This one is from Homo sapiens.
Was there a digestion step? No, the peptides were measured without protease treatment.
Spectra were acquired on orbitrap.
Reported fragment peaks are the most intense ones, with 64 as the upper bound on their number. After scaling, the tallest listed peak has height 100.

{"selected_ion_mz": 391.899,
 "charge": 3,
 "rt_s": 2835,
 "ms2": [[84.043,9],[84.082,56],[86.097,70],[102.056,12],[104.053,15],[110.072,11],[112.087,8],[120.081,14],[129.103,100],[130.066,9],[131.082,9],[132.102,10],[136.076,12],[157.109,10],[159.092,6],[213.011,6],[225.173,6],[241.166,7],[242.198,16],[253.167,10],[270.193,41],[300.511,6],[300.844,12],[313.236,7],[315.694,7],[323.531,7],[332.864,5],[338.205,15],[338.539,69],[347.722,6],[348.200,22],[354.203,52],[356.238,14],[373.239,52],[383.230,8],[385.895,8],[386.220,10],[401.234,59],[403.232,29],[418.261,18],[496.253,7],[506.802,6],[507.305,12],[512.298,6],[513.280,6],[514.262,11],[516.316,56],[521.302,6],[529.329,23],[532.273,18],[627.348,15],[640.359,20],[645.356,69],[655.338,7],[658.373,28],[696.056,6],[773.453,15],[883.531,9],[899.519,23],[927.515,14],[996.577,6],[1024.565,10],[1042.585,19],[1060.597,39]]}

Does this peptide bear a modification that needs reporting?
Nope.

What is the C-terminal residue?
That is leucine or isoleucine (L/I).

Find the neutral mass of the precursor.
Computed: 1172.675 Da. Method: (m/z − 1.00728) × 3.

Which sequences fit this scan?
RLMKELRDI (99%)

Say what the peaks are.
- y1, 132.102
- y3, 403.232
- y4, 516.316
- y5, 645.356
- y6, 773.453
- b2, 270.193
- b3, 401.234
- b4, 529.329
- b5, 658.373
- b8, 1042.585
- y5-H2O, 627.348
- b2-NH3, 253.167
- b4-NH3, 512.298
- b5-H2O, 640.359
- b8-NH3++, 513.280
- a2, 242.198
- a3, 373.239
- precursor-H2O+++, 385.895
- precursor-NH3+++, 386.220
- internal ELRD, 514.262
- immonium E-H2O, 84.043
- immonium K-NH3, 84.082
- immonium L/I, 86.097
- immonium E, 102.056
- immonium M, 104.053
- immonium R-NH3, 112.087

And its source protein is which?
Ubiquitin-conjugating enzyme E2 Q1 (UBE2Q1, Q7Z7E8), residues 255 to 263; the same sequence is also encoded elsewhere (other genes: 1).

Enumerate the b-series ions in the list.
b2, b3, b4, b5 and b8.

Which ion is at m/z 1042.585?
Peak m/z 1042.585 -> b8: the first 8 residues (RLMKELRD), charge 1+.